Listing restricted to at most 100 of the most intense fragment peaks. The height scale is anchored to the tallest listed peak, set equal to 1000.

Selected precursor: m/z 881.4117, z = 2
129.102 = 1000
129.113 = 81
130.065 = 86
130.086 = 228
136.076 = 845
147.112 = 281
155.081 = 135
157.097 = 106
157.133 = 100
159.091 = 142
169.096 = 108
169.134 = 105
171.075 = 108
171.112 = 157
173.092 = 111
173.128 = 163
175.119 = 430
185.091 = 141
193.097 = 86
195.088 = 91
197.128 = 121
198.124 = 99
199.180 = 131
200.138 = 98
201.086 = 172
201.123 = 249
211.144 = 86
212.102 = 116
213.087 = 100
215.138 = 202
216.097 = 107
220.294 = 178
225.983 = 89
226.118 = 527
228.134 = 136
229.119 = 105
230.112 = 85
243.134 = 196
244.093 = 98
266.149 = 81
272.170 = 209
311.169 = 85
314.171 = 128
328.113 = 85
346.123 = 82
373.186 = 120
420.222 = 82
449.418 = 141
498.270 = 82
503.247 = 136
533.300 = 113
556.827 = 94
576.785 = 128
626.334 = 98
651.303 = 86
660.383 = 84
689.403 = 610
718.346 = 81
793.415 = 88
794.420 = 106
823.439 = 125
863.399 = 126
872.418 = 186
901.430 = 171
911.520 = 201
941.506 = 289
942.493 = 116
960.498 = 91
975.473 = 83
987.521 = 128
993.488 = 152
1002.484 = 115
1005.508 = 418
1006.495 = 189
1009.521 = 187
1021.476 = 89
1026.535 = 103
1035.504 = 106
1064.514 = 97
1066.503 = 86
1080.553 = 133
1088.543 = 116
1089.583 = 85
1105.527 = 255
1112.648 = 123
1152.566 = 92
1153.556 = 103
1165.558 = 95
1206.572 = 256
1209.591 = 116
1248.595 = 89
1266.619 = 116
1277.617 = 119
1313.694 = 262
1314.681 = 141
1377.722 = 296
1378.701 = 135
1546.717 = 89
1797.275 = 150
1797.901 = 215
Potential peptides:
1. QSSSYEAWYFLQPR - 99%
Mods: none
Molecular formula: C82H112N20O24
Precursor error: -4.0 ppm
Share of listed intensity explained: 17%
Source protein: Ras GTPase-activating protein 3 (RASA3, Q14644)
Residues: 255-268
Measured neutral mass: 1760.809 Da
Residues whose order the peaks leave open: Q1-S2, S3-Y5, F10-Q12
Matched peaks:
imm R: 129.113
imm Y: 136.076
imm W: 159.091
y1: 175.119
b2: 216.097
y2: 272.170
y5: 660.383
y6: 823.439
precursor-H2O++: 872.418
y7: 1009.521
y8: 1080.553
y9: 1209.591
y12: 1546.717

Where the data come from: Sample organism: Homo sapiens. Sample conditions: strain: HEK293; material: cell lysate; extract: GFP-Trap affinity pull-down. The proteins underwent trypsin digestion. MS/MS on Q Exactive HF-X, fragmentation by HCD.